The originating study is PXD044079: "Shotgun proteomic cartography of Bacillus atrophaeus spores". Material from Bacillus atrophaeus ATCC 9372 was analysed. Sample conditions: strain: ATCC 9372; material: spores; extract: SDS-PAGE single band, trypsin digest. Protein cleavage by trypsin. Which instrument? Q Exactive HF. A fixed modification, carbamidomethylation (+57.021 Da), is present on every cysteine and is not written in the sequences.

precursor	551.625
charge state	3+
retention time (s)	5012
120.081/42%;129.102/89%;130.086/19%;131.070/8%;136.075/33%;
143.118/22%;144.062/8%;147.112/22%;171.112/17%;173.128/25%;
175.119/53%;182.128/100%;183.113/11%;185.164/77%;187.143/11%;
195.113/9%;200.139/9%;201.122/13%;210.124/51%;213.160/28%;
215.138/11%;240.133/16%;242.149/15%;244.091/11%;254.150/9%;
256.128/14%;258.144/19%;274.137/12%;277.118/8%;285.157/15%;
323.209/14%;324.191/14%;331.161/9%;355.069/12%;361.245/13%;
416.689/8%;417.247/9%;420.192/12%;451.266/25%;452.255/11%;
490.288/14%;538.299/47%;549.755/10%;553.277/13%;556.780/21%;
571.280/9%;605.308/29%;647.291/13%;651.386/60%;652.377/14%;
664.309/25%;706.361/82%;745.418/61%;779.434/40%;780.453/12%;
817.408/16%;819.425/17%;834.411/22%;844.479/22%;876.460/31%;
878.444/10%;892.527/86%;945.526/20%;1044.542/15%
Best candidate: KMFEQLGITDETLK (99%)
Formula: C73H121N17O24S
Backbone bonds with an ion: 8 of 13
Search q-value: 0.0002
Source protein: Methionine--tRNA ligase (metG, A0ABM5M3D2)
Position in protein: 484-497
Taxon: Bacillus atrophaeus
Precursor neutral mass: 1651.853 Da
Peak identities: imm(F) = 120.081, y1-H2O = 129.102, y1-NH3 = 130.086, y1 = 147.112, y3 = 361.245, y4 = 490.288, y5 = 605.308, b5-NH3 = 647.291, b5 = 664.309, y6 = 706.361, b7 = 834.411, y8 = 876.460
Probable second peptide in the scan: GVTVSQLLER, 2+, precursor 551.32. Ions: y1 = 175.119, b3 = 258.144, y3 = 417.247, y6 = 745.418, y8 = 945.526